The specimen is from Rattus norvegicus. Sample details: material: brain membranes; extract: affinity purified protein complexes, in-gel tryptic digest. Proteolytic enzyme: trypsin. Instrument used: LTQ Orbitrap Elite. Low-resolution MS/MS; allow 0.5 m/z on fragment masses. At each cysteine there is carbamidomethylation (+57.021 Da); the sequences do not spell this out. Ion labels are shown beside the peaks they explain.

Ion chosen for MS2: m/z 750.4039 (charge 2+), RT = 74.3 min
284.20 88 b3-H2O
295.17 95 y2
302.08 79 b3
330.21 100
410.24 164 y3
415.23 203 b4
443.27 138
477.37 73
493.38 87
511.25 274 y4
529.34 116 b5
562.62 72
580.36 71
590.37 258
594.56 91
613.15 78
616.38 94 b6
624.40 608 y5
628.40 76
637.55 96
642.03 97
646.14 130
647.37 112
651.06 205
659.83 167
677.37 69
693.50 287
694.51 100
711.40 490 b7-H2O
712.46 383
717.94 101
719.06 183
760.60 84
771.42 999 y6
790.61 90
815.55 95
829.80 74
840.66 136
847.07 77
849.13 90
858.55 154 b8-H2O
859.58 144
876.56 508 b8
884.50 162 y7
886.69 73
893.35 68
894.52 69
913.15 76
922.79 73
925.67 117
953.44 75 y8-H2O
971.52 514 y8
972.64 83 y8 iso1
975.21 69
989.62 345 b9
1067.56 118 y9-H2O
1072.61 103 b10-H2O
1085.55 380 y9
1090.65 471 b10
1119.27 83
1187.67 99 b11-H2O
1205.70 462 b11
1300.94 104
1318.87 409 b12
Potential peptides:
1. STLINSLFLTDLY (99%)
PTMs: none
Formula: C70H110N14O22
Theoretical neutral mass: 1498.7919 Da
Explained intensity: 61%
Bond coverage: 10 of 12
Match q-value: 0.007
Observed mass: 1498.793 Da
Cleavage: one end was not made by the enzyme